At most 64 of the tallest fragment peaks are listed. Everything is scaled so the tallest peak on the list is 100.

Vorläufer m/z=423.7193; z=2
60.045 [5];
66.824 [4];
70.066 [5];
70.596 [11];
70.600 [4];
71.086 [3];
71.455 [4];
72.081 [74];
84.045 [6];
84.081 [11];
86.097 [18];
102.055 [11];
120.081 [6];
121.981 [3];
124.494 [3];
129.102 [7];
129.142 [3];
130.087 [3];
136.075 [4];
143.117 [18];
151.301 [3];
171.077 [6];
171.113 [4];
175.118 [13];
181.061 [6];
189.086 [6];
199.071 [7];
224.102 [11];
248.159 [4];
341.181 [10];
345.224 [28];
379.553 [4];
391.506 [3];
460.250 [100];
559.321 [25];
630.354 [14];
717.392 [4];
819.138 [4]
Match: ESAVDAVR, secure
Monoisotopic mass: 845.4243 Da
Error: -0.3 ppm
Bond coverage: 6 of 7
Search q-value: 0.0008
Observed mass: 845.424 Da
Order not shown by the fragments: A6-V7
Peak labels:
| m/z | ion |
|---|---|
| 60.045 | immonium S |
| 72.081 | immonium V |
| 84.045 | immonium E-H2O |
| 102.055 | a1 |
| 143.117 | int. AV-CO |
| 171.113 | int. AV |
| 175.118 | y1 |
| 189.086 | a2 |
| 199.071 | b2-H2O |
| 345.224 | y3 |
| 460.250 | y4 |
| 559.321 | y5 |
| 630.354 | y6 |
| 717.392 | y7 |

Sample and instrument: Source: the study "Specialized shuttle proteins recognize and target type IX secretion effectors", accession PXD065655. The sample is from Flavobacterium johnsoniae. Sample details: strain: CJ1827 (streptomycin-resistant derivative of ATCC 17061); material: cell lysate; medium: Casitone Yeast Extract (CYE); extract: anti-GFP co-immunoprecipitation after DSSO cross-linking. The protein sample was treated with trypsin for digestion. Instrument | Q Exactive Plus. Charge deconvolution was applied to those fragments whose charge was readable.